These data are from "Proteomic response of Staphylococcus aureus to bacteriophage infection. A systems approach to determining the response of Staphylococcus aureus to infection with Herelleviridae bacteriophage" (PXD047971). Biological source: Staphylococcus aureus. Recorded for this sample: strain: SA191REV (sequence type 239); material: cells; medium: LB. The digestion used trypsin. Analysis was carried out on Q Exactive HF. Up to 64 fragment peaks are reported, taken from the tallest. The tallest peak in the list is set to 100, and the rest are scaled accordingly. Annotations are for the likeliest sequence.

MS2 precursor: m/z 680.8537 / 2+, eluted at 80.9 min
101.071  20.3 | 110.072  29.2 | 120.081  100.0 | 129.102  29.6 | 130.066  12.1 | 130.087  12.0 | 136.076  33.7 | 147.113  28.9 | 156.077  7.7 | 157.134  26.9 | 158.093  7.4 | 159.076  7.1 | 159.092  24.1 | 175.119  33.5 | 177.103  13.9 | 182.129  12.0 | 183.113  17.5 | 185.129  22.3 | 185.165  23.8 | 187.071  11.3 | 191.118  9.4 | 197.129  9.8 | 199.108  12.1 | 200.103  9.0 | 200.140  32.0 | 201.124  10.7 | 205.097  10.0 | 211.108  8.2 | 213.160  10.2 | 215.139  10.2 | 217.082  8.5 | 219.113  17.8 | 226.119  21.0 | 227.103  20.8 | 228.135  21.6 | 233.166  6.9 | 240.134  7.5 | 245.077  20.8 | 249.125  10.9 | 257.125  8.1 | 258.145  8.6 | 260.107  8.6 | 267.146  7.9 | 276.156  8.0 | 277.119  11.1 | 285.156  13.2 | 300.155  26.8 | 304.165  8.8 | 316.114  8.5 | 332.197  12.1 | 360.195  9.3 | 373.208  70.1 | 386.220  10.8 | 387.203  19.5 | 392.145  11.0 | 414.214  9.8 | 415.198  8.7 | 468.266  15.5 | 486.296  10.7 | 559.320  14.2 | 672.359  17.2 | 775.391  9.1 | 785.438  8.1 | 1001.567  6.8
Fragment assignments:
imm(F): 120.08
y1-H2O: 129.10
y1-NH3: 130.09
y1: 147.11
a2: 157.13
b2: 185.13
y2-H2O: 258.15
y2: 276.16
b3: 300.16
int(ADE): 316.11
y3: 373.21
int(DEF): 392.15
y4: 486.30
y6: 672.36
y7: 785.44
Proposed sequence: LADEFLGEIPEK
Match probability: 0.99
Modifications: none | Formula: C62H97N13O21 | Error: +0.5 ppm | Cleavages seen: 8 of 11 | Measured neutral mass: 1359.693 Da